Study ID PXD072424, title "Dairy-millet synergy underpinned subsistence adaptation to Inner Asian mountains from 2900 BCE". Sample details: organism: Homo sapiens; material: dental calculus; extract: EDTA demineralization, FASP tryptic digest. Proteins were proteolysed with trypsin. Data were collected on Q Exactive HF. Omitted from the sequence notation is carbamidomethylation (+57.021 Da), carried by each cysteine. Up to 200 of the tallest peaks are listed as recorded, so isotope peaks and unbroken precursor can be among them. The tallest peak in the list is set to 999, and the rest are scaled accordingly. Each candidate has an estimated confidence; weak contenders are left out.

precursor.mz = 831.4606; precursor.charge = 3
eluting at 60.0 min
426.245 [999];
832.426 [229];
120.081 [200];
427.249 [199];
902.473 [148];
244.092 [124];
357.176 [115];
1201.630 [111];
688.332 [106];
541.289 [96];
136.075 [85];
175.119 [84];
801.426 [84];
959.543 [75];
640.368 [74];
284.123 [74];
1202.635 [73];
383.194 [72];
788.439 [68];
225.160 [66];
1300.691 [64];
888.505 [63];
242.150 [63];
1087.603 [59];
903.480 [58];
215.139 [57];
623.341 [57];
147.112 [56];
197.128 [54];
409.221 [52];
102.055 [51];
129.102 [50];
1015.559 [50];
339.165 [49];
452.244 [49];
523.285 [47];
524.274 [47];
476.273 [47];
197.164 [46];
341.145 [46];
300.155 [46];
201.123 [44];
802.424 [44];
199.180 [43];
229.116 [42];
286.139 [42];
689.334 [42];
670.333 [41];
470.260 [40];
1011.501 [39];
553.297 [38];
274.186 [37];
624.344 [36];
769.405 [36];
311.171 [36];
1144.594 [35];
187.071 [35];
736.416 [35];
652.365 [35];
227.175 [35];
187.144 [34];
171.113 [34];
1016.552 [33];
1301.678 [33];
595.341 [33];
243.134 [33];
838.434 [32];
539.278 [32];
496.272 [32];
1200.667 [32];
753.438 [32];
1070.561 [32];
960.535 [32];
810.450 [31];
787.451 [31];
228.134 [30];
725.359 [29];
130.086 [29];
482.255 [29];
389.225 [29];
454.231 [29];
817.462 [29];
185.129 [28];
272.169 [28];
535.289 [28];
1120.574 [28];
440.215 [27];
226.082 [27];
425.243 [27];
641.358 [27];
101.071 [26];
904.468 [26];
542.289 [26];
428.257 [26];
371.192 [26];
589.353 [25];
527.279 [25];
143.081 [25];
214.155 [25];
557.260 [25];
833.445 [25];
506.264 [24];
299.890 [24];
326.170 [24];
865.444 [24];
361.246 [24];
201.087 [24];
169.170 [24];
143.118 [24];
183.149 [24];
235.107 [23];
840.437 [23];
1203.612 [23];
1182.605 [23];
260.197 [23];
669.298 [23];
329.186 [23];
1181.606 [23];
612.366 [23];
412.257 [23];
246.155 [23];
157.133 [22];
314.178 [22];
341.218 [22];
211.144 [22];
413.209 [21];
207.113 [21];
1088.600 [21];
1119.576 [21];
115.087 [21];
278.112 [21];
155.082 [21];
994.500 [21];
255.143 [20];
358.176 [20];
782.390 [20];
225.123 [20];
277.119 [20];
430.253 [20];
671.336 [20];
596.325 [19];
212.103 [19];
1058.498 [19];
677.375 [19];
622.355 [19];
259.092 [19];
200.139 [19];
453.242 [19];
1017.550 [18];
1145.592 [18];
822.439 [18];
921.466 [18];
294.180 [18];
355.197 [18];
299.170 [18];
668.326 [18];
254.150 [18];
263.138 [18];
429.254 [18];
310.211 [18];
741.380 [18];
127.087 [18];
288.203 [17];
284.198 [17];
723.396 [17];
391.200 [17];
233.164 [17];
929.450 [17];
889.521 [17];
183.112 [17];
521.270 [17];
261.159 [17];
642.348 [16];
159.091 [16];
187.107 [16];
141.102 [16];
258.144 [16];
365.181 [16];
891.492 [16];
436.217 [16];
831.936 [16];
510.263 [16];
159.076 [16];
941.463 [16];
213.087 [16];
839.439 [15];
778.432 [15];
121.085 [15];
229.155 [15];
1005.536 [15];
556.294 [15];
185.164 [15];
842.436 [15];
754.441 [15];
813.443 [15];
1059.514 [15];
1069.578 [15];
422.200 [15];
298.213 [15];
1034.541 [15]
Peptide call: ENLLAVLGPGEVVGELTLFDPGPR
How sure: 0.90
PTMs: none
Chemical formula: C113H182N28O35
Calculated mass: 2491.3322 Da
Precursor error: +11.1 ppm
Assignments:
175.119 y1+ +R
272.169 y2+ +P
329.186 y3+ +G
426.245 y4+ +P
688.332 y6+ +FD
801.426 y7+ +L
902.473 y8+ +T
1015.559 y9+ +L
1144.594 y10+ +E
1201.630 y11+ +G
1300.691 y12+ +V
788.439 y23+++
244.092 b2+ +EN
357.176 b3+ +L
470.260 b4+ +L
541.289 b5+ +A
640.368 b6+ +V
753.438 b7+ +L
255.143 y2-NH3+
409.221 y4-NH3+
670.333 y6-H2O+
226.082 b2-H2O+
339.165 b3-H2O+
452.244 b4-H2O+
523.285 b5-H2O+
524.274 b5-NH3+
622.355 b6-H2O+
623.341 b6-NH3+
736.416 b7-NH3+
889.521 b9-H2O+
102.055 a1+
612.366 a6+
127.087 int. GP-CO
143.118 int. AV-CO
155.082 int. GP
157.133 int. LA-CO
159.076 int. GE-CO
171.113 int. AV
185.129 int. LA
187.071 int. GE
187.144 int. LT-CO
197.128 int. LT-H2O
199.180 int. LL-CO
200.139 int. NL-CO
201.123 int. EV-CO
212.103 int. GPG
213.087 int. DP
215.139 int. LT
225.123 int. EL-H2O
227.175 int. LL
228.134 int. NL
229.116 int. EV
233.164 int. LF-CO
243.134 int. EL
261.159 int. LF
284.123 int. PGE
284.198 int. LAV
286.139 int. GEV
298.213 int. LLA
300.155 int. GEL
341.145 int. GPGE
341.218 int. NLL
383.194 int. PGEV
412.257 int. NLLA
539.278 int. PGEVVG
120.081 immonium F
121.085 immonium F isotope
358.176 b3+ isotope
427.249 y4+ isotope
542.289 b5+ isotope
624.344 b6-NH3+ isotope
671.336 y6-H2O+ isotope
689.334 y6+ isotope
754.441 b7+ isotope
802.424 y7+ isotope
903.480 y8+ isotope
1145.592 y10+ isotope
1202.635 y11+ isotope